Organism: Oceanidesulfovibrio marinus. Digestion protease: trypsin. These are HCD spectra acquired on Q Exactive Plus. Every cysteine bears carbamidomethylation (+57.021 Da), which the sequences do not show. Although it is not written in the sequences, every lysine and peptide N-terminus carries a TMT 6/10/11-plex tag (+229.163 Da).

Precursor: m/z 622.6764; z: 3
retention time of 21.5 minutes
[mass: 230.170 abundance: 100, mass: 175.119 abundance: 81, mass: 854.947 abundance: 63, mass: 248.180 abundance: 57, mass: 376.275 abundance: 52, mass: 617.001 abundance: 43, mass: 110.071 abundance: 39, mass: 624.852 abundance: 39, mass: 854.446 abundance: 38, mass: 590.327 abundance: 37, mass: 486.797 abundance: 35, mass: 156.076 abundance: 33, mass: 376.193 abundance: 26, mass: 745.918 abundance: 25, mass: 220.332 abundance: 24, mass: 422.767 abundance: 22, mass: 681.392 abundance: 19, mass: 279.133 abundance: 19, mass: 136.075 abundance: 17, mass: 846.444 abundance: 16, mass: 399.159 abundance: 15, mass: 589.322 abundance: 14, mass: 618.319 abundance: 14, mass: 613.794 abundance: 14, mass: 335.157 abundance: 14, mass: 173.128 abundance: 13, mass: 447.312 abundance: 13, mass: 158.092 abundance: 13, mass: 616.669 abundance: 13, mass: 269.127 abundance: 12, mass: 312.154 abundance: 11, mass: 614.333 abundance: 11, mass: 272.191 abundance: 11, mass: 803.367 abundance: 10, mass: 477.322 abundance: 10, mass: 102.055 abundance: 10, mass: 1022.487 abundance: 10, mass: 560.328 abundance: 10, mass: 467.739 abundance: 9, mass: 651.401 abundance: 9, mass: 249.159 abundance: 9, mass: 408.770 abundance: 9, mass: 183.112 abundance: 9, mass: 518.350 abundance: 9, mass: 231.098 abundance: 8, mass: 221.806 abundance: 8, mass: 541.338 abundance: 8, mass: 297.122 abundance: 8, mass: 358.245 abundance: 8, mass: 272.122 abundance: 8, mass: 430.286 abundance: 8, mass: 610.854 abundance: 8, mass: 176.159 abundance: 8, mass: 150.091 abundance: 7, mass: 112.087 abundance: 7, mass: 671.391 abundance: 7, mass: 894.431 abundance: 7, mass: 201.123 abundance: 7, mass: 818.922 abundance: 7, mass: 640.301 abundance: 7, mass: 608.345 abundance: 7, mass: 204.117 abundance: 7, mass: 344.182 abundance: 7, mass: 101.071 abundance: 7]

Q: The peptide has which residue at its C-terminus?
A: Arginine, R.

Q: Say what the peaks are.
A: immonium Q = 101.071, immonium E = 102.055, immonium R-17 = 112.087, y1-17 = 158.092, y1 = 175.119, tag ion = 230.170, b2^2+ = 358.245, y3 = 376.193, b3^2+ = 422.767, b4^2+ = 486.797, b5^2+ = 560.328, precursor-18^3+ = 616.669, precursor-17^3+ = 617.001, y5 = 618.319, b6^2+ = 624.852, y10^2+ = 640.301, b7^2+ = 681.392, b8^2+ = 745.918, b10^2+ = 846.444, y7 = 894.431, y8 = 1022.487

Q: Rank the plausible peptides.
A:
1) KQEQFELESNR	99%

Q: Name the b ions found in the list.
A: b2, b3, b4, b5, b6, b7, b8 and b10.

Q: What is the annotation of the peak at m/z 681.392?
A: m/z 681.392 is identified as b7^2+, representing the first 7 residues (KQEQFEL), charge 2+.

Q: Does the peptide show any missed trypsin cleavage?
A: The missed-cleavage count is 1, with no cut after K1.

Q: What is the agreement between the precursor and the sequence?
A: Error in ppm: +1.3 (calculated m/z 622.6756).